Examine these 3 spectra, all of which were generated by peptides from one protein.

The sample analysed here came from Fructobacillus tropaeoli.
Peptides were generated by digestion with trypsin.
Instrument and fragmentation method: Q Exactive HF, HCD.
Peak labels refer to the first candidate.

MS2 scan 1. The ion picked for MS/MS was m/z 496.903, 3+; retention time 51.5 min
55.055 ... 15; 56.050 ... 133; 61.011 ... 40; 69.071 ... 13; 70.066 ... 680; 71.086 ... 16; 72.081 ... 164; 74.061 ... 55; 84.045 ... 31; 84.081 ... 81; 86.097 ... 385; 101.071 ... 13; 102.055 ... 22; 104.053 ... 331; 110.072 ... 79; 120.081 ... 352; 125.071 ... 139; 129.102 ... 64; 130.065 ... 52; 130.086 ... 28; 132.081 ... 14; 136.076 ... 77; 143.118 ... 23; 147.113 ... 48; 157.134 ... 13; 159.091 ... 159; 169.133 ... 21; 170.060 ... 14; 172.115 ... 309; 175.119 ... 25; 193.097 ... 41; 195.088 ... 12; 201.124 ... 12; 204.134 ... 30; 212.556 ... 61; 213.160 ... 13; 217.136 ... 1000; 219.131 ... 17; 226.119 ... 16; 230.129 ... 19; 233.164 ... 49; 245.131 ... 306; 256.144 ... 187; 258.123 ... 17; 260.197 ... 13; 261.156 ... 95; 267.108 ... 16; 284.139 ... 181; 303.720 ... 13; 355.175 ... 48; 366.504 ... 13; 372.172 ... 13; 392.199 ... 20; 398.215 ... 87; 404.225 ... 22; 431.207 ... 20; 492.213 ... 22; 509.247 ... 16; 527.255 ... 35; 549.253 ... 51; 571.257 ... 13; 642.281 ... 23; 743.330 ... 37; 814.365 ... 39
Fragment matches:
y1	147.113
y1(2+)	74.061
y2	204.134
y3	261.156
y4	398.215
y5	527.255
y6	642.281
y7	743.330
y7(2+)	372.172
y8	814.365
y10(2+)	549.253
y10(3+)	366.504
b2	245.131
b3	392.199
y1-18	129.102
y1-17	130.086
y5-18	509.247
y9-17(2+)	492.213
a2	217.136
int(HG)	195.088
int(WA-28)	230.129
int(PW-28)	256.144
int(WA)	258.123
int(EH)	267.108
int(PW)	284.139
int(PWA)	355.175
int(FPW)	431.207
immonium P	70.066
immonium E-18	84.045
immonium K-17	84.081
immonium L/I	86.097
immonium E	102.055
immonium M	104.053
immonium H	110.072
immonium F	120.081
immonium W	159.091
Candidate sequences:
1. MIFPWATDEHGGK (0.99)

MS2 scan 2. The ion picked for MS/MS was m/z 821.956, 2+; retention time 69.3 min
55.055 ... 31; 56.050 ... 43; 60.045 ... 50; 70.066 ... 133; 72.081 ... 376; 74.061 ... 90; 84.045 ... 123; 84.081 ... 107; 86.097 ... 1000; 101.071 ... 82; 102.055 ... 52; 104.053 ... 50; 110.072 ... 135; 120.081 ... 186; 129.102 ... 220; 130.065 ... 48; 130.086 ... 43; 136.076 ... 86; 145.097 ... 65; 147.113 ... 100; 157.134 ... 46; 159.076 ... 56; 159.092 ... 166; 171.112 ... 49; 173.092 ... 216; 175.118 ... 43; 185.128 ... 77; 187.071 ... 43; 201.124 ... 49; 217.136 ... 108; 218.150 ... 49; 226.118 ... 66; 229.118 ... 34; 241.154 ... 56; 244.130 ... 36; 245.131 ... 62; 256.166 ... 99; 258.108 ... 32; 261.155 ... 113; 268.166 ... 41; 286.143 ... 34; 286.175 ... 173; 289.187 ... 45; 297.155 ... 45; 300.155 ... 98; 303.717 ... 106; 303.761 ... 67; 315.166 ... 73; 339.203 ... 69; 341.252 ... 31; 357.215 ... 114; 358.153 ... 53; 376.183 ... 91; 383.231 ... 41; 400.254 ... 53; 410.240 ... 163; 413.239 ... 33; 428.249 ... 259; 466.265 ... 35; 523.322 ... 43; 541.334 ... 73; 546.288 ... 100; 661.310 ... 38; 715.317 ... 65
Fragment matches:
y1	147.113
y2	261.155
y3	376.183
y5	546.288
y6	661.310
b2	173.092
b3	286.175
b4	357.215
b5	428.249
b6	541.334
y1-18	129.102
y1-17	130.086
y2-17	244.130
b3-18	268.166
b4-18	339.203
b5-18	410.240
b6-18	523.322
a1	74.061
a2	145.097
a5	400.254
int(AL-28)	157.134
int(SA)	159.076
int(GL)	171.112
int(AL)	185.128
int(LS)	201.124
int(LD)	229.118
int(ALA)	256.166
immonium S	60.045
immonium K-17	84.081
immonium L/I	86.097
Candidate sequences:
1. TALAAILSAGLDGIDNK (0.99)

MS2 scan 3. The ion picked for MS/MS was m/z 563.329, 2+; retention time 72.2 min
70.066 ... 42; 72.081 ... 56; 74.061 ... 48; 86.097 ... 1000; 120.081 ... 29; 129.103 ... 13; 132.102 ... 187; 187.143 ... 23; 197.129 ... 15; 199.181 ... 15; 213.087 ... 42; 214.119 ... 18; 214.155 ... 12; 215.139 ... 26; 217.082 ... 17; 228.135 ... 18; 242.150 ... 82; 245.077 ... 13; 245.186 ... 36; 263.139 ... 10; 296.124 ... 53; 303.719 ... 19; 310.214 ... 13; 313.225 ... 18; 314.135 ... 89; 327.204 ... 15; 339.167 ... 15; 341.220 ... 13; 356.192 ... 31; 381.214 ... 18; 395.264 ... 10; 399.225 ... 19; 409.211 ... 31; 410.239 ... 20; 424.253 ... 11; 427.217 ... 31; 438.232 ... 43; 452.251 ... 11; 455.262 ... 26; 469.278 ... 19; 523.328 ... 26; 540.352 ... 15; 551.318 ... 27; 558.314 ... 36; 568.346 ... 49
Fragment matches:
y1	132.102
y2	245.186
y5	558.314
b3	242.150
b4	341.220
b5	455.262
b6	568.346
b5-17	438.232
b6-17	551.318
a3	214.155
a4	313.225
a6	540.352
int(TL-28)	187.143
int(TL-18)	197.129
int(PD)	213.087
int(VN)	214.119
int(TL)	215.139
int(DT)	217.082
int(NL)	228.135
int(PDT-18)	296.124
int(PDT)	314.135
int(IVN)	327.204
int(VNLP)	424.253
int(LPDT)	427.217
immonium P	70.066
immonium V	72.081
immonium T	74.061
immonium L/I	86.097
Candidate sequences:
1. AGIVNLPDTLL (0.99)

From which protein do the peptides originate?
Glutamine synthetase (FTRO_0021440, A0A3F3GY18).

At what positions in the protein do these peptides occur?
MIFPWATDEHGGK (80-92), TALAAILSAGLDGIDNK (351-367), AGIVNLPDTLL (389-399).

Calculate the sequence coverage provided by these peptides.
They cover 9% of the protein, 41 of its 450 residues.